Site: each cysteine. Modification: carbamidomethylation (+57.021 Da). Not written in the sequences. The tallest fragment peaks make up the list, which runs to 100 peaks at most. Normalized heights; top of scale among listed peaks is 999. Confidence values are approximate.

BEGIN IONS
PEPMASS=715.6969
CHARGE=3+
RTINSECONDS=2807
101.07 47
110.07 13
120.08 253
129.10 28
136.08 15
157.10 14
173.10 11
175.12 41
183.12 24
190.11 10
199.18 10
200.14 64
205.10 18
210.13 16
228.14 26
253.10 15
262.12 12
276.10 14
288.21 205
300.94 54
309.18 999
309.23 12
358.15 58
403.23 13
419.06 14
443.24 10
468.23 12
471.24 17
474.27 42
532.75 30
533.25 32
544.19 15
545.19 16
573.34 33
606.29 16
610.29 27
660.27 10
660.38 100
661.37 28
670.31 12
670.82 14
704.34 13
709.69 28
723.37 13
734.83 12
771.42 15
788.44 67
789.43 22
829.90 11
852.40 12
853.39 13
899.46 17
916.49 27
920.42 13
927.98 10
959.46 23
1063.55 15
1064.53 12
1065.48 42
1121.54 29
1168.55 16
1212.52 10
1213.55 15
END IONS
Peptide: QVM(ox)LVDHNEFQQSVADIR
Match probability: 99%
Modified residues: oxidation on M3
Calculated monoisotopic mass: 2144.0321 Da
Mass error: +17.1 ppm
Cleavages seen: 9 of 17
Protein's organism: Carnobacterium maltaromaticum
Fragment annotation: 101.07 = a1; 110.07 = imm(H); 120.08 = imm(F); 175.12 = y1; 200.14 = a2; 210.13 = b2-H2O; 228.14 = b2; 253.10 = internal DH; 288.21 = y2; 358.15 = b3-NH3; 403.23 = y3; 468.23 = b8-H2O 2+; 471.24 = b4-NH3; 474.27 = y4; 532.75 = b9-H2O 2+; 533.25 = b9-NH3 2+; 573.34 = y5; 606.29 = b10-H2O 2+; 660.38 = y6; 670.31 = b11-H2O 2+; 670.82 = b11-NH3 2+; 709.69 = precursor-H2O 3+; 734.83 = b12-NH3 2+; 771.42 = y7-NH3; 788.44 = y7; 899.46 = y8-NH3; 916.49 = y8; 959.46 = y16 2+; 1065.48 = b9-NH3

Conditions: Sample details: material: bacterial cells; medium: meat simulation medium; time: exponential growth phase. Protease used: trypsin. Spectra from Q Exactive HF-X, fragmentation method HCD.